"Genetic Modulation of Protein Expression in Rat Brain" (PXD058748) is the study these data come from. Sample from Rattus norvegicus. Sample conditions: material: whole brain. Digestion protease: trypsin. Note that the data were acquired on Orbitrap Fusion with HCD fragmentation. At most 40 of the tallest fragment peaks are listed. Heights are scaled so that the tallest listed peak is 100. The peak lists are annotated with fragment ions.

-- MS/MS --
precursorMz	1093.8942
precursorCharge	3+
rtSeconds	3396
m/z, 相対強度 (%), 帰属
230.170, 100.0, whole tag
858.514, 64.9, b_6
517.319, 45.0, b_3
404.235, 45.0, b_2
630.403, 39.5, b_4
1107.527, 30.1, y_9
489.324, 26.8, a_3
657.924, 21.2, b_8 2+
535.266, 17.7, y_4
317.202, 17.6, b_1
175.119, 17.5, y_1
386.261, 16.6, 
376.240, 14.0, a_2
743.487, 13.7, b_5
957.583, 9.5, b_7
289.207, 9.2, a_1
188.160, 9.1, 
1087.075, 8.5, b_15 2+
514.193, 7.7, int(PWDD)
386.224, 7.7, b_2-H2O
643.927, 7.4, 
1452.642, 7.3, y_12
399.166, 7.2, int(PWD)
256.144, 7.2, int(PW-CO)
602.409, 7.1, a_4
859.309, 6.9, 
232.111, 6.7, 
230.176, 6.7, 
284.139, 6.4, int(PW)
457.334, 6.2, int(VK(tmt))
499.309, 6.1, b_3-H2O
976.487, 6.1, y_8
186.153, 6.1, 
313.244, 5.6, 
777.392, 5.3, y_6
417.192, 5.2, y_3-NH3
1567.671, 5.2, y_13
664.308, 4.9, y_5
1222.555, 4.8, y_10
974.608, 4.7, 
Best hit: (tmt)-SSILLDVK(tmt)PWDDETDMAQLETC(cam)VR
Conf.: almost certain
Alternative assignments: none
Molecular formula: C136[13C]8H233N33[15N]2O47S2
Calculated mass: 3278.6569 Da
Share of listed intensity explained: 89%
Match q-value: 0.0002
Order taken from the database: P9-D11, E13-T14, A17-Q18, T21-V23